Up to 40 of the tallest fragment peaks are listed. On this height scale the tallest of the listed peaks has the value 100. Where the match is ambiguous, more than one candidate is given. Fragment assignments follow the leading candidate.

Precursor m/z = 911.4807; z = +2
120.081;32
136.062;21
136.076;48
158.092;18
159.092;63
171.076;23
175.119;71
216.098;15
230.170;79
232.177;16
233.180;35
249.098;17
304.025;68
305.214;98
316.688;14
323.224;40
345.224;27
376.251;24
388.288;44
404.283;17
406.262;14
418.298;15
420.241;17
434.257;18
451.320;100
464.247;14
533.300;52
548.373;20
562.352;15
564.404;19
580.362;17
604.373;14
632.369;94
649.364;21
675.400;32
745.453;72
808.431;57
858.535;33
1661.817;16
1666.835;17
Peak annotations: 175.119 [y1 +R]; 808.431 [y7]; 649.364 [b3 +(+304.21)-MNV]; 158.092 [y1-NH3]; 120.081 [imm F]; 305.214 [intact tag]
ID: (+304.21)-MNVLHDFGIQSTR
Conf.: more likely than not

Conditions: Origin (species): Rattus norvegicus. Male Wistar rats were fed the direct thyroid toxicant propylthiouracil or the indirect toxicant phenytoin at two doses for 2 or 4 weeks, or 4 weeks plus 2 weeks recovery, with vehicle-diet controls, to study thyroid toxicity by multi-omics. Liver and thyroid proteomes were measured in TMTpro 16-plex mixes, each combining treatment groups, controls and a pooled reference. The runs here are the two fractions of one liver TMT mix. The sample: strain: Wistar (RjHan:WI), male; material: liver; fraction: 2. Cleaved with trypsin. The instrument was Q Exactive HF, and the fragmentation method was HCD.